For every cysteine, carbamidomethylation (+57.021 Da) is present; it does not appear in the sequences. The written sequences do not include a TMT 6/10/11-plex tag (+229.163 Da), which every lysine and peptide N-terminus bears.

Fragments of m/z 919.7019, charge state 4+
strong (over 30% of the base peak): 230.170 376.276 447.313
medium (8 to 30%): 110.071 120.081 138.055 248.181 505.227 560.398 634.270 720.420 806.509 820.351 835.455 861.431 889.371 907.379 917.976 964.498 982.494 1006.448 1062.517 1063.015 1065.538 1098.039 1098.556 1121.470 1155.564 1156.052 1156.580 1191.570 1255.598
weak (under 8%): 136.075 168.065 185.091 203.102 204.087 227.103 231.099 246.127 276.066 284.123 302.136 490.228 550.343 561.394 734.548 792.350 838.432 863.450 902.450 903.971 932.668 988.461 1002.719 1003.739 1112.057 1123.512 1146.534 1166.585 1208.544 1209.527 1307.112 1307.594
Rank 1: CDEWSVN(deam)SVGKIECVSAETTEDCIAK (confidence 98%)
Mods: deamidation on N7; Monoisotopic mass: 3674.7723 Da; Matched intensity: 72%; Bonds covered: 22 of 25; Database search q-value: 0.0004; Source protein: Serotransferrin (TF, P02787); Species: Homo sapiens; Order not shown by the fragments: C1-D2, S8-V9, A17-E18
Fragment assignments: 185.091: internal-TT-H2O, 203.102: internal-TT, 230.170: tag ion, 231.099: internal-ET, 276.066: internal-DC, 284.123: internal-SVN(deam)-H2O, 302.136: internal-SVN(deam), 376.276: y1, 447.313: y2, 505.227: b2, 560.398: y3, 634.270: b3, 720.420: y4, 792.350: a4, 820.351: b4, 835.455: y5, 861.431: b11++, 889.371: b5-H2O, 907.379: b5, 917.976: b12++, 964.498: y6, 982.494: b13++, 1006.448: b6, 1062.517: b14++, 1063.015: b14++ M+1, 1065.538: y7, 1112.057: b15++, 1121.470: b7, 1155.564: b16++, 1156.580: y16++, 1166.585: y8, 1255.598: b18++, 1307.594: b9

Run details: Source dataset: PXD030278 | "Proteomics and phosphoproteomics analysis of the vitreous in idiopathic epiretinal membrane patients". Sample organism: Homo sapiens. Conditions of this sample: material: vitreous humor. For digestion, trypsin was used. Fragmentation by HCD; spectra measured on Orbitrap Exploris 480.